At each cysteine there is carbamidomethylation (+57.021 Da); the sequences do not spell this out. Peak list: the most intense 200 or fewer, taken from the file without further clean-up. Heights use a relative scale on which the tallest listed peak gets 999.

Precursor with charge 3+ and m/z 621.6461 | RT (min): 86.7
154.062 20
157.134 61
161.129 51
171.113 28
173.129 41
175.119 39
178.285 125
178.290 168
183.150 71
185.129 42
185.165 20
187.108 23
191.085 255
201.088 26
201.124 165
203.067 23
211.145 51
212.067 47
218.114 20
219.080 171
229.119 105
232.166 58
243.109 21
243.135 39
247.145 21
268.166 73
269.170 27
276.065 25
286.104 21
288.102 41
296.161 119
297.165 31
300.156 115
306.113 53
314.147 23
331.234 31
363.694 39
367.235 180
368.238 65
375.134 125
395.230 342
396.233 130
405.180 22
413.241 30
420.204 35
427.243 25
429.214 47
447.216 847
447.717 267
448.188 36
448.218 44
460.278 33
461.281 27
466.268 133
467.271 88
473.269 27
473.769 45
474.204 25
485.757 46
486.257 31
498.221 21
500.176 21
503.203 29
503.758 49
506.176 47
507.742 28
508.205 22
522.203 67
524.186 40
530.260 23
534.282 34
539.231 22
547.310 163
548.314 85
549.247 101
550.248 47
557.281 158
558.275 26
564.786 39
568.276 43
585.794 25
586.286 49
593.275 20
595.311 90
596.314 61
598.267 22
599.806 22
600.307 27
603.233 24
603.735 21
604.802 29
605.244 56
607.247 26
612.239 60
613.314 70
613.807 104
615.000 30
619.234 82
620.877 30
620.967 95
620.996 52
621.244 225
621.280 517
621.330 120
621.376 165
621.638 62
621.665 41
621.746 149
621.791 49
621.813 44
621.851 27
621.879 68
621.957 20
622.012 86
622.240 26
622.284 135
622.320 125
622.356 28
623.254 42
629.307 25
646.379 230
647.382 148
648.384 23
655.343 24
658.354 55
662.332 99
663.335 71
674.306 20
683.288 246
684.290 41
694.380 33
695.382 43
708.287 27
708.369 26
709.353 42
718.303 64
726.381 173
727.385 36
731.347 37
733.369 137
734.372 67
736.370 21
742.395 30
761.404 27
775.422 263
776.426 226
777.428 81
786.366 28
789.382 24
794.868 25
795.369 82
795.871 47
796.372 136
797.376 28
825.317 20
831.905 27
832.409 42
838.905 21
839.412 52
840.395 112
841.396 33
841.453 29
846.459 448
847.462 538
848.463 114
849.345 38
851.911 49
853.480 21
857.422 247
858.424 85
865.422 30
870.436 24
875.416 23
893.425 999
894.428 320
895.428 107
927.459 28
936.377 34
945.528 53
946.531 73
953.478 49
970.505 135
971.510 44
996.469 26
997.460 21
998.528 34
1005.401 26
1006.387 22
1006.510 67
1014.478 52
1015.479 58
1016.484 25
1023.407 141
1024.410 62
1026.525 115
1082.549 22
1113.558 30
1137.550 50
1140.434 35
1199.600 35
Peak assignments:
* 539.23 = y4
* 683.29 = y6 +GS
* 796.37 = y7 +L
* 893.43 = y8 +P
* 447.22 = y8++
* 1006.51 = y9 +I
* 503.76 = y9++
* 1137.55 = y10 +M
* 604.80 = y11++ +A
* 229.12 = b2 +DL
* 300.16 = b3 +A
* 413.24 = b4 +L
* 655.34 = b6 +NQ
* 726.38 = b7 +A
* 857.42 = b8 +M
* 970.51 = b9 +I
* 522.20 = y4-NH3
* 875.42 = y8-H2O
* 395.23 = b4-H2O
* 708.37 = b7-H2O
* 709.35 = b7-NH3
* 839.41 = b8-H2O
* 840.40 = b8-NH3
* 953.48 = b9-NH3
* 201.12 = a2
* 268.17 = int. PLG
* 314.15 = int. NQA
* 269.17 = int. PLG 13C
* 396.23 = b4-H2O 13C
* 447.72 = y8++ 13C
* 448.22 = y8++ 13C2
* 684.29 = y6 13C
* 727.39 = b7 13C
* 797.38 = y7 13C
* 841.40 = b8-NH3 13C
* 858.42 = b8 13C
* 894.43 = y8 13C
* 895.43 = y8 13C2
* 971.51 = b9 13C
Top hit: DLALNQAMIPLGSCTMK
Match confidence: 0.99
Precursor mass error: +3.5 ppm
Intensity explained: 33%
Backbone bonds with an ion: 10 of 16
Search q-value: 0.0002
Protein's organism: Escherichia coli
Observed mass: 1861.916 Da
Apparently also in the isolation window: ALTEANGDIELAIENMR (3+), giving y1 175.12, b2 185.13, y3 420.20, b5 486.26, y4 549.25, y5 662.33, y6 733.37, y7 846.46, b10 1014.48

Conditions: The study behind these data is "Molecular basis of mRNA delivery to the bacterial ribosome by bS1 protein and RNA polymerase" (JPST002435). The analysed material came from Escherichia coli. Sample details: fraction: peptide SEC fraction 9. The enzyme used for digestion was trypsin. The mass spectrometer used was Orbitrap Fusion Lumos, with HCD as the fragmentation method.